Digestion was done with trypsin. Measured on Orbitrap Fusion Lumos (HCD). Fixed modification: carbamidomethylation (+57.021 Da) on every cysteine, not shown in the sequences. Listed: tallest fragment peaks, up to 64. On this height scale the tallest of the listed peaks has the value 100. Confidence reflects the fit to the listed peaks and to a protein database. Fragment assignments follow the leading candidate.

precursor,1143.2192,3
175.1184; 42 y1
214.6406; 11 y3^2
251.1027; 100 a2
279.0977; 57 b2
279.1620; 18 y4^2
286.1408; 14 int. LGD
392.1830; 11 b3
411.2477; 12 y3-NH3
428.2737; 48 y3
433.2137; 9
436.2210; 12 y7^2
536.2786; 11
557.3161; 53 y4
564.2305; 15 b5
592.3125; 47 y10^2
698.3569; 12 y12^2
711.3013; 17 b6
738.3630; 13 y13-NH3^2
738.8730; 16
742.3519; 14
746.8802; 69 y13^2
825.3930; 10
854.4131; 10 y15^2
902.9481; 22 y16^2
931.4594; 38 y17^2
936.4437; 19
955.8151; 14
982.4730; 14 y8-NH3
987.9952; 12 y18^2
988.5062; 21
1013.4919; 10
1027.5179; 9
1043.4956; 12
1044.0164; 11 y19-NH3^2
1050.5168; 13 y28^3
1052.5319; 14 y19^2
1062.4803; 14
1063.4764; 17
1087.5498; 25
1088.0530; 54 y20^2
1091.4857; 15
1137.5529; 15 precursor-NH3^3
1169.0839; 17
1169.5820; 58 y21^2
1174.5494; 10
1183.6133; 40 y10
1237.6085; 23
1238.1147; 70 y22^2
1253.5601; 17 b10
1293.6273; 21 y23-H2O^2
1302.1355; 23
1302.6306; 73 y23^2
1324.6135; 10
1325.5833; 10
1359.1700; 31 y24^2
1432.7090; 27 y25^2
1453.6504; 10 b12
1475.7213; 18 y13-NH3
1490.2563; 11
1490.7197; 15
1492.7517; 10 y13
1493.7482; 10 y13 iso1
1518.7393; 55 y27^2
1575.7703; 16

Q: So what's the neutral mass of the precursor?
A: That works out to 3426.636 Da: (m/z − 1.00728) × 3.

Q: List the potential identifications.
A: DYLGDFIEHYAQ[+0.9840]LGPSQPPDLAQAQDEPRR (90%)